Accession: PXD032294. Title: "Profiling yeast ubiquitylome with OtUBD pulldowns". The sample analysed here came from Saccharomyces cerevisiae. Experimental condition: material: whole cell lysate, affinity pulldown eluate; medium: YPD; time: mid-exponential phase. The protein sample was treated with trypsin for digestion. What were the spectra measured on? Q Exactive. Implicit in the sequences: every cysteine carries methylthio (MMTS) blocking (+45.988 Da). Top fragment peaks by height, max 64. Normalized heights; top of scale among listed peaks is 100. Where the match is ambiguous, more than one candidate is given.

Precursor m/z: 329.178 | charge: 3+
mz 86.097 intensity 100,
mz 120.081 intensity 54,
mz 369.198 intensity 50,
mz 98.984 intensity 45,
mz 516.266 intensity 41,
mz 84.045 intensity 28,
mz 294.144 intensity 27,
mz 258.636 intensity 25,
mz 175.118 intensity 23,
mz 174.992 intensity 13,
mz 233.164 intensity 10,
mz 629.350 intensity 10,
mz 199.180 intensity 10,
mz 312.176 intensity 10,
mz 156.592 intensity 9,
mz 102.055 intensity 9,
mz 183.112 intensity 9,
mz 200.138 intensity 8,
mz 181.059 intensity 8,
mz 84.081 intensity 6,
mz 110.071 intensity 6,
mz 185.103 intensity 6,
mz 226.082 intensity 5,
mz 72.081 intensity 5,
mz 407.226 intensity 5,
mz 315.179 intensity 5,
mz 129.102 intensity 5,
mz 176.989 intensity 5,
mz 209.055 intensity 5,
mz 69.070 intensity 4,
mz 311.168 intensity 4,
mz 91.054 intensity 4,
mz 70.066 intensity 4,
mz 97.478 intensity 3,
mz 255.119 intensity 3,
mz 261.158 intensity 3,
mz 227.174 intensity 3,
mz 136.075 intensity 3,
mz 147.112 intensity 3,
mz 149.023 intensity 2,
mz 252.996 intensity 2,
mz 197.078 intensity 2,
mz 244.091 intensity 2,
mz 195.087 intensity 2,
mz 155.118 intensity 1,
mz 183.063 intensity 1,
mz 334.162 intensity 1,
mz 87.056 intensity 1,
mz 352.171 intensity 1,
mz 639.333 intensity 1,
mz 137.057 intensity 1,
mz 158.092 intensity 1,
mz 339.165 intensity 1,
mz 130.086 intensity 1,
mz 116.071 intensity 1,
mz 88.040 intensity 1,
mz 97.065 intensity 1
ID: ENILFGHR - confident, 99%
Modified residues: none
Formula: C44H68N14O12
Calculated mass: 984.5141 Da
Bonds covered: 6 of 7
Source protein: Metal resistance protein YCF1 (YCF1, P39109)
Measured neutral mass: 984.512 Da
Order not fixed by the main ion series: E1-N2
Fragment assignments:
175.118	y1
312.176	y2
156.592	y2^2+
369.198	y3
185.103	y3^2+
516.266	y4
258.636	y4^2+
629.350	y5
315.179	y5^2+
244.091	b2
158.092	y1-17
352.171	y3-17
226.082	b2-18
339.165	b3-18
102.055	a1
195.087	int. GH
199.180	int. IL-28
227.174	int. IL
233.164	int. LF-28
261.158	int. LF
84.045	imm E-18
86.097	imm L/I
87.056	imm N
110.071	imm H
120.081	imm F